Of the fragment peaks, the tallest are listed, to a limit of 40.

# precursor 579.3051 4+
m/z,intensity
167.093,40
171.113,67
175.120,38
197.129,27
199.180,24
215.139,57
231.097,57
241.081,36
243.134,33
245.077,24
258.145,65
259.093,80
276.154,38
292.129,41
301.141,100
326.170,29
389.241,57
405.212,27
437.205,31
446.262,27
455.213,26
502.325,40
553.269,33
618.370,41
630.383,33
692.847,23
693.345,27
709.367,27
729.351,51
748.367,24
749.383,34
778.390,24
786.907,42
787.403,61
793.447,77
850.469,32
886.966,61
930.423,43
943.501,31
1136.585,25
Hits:
1) GLEEITVH(cam)NKDEVYQILEK (0.40)
2) GLEEITVHNK(cam)DEVYQILEK (0.30)
Precursor neutral mass: 2313.191 Da
Peak assignments (first sequence): 276.154 y2 +EK, 389.241 y3 +L, 502.325 y4 +I, 630.383 y5 +Q, 793.447 y6 +Y, 1136.585 y9 +DEV, 786.907 y12^2+ +H(cam)NK, 886.966 y14^2+ +TV, 943.501 y15^2+ +I, 171.113 b2 +GL, 258.145 y2-H2O, 778.390 y12-NH3^2+, 405.212 int. YQI, 787.403 y12^2+ iso1

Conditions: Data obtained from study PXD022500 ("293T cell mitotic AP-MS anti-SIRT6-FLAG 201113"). organism=Homo sapiens. Proteins were proteolysed with trypsin. Spectra were recorded on Q Exactive HF using HCD fragmentation.